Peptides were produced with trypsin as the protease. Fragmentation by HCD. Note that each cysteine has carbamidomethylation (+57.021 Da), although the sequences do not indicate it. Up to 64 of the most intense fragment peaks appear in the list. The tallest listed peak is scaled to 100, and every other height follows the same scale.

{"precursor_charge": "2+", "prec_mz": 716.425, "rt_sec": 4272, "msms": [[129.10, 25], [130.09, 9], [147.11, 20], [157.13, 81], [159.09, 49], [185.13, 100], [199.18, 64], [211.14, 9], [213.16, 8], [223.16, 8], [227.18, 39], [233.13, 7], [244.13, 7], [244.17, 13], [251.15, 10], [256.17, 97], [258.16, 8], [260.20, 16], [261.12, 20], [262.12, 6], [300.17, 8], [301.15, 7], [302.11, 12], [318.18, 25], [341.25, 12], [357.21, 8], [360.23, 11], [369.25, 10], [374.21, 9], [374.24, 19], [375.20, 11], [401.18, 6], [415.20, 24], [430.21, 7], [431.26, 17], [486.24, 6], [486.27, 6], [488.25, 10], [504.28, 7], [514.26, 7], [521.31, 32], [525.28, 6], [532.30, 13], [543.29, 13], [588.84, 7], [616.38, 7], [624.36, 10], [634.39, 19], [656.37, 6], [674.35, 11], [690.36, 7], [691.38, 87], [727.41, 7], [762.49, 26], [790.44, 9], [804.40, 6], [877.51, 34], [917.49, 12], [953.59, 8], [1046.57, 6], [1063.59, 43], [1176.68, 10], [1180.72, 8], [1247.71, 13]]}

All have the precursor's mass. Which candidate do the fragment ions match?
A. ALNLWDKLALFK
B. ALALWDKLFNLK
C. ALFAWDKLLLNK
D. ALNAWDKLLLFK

ALALWDKLFNLK, labeled B. b and y ion matches: 4 for A, 16 for B, 5 for C and 4 for D.

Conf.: 0.99
Peaks accounted for:
- 129.10: y1-H2O+
- 130.09: y1-NH3+
- 147.11: y1+
- 157.13: a2+
- 159.09: imm. W
- 185.13: b2+
- 244.13: DK internal
- 256.17: b3+
- 260.20: y2+
- 262.12: FN internal
- 300.17: LW internal
- 302.11: WD internal
- 341.25: a4+
- 357.21: y3-NH3+
- 369.25: b4+
- 374.24: y3+
- 375.20: LFN internal
- 415.20: LWD internal
- 430.21: WDK internal
- 486.24: ALWD internal
- 504.28: y4-NH3+
- 521.31: y4+
- 532.30: y8++
- 543.29: LWDK internal
- 588.84: y9++
- 624.36: y10++
- 634.39: y5+
- 762.49: y6+
- 877.51: y7+
- 1046.57: y8-NH3+
- 1063.59: y8+
- 1176.68: y9+
- 1247.71: y10+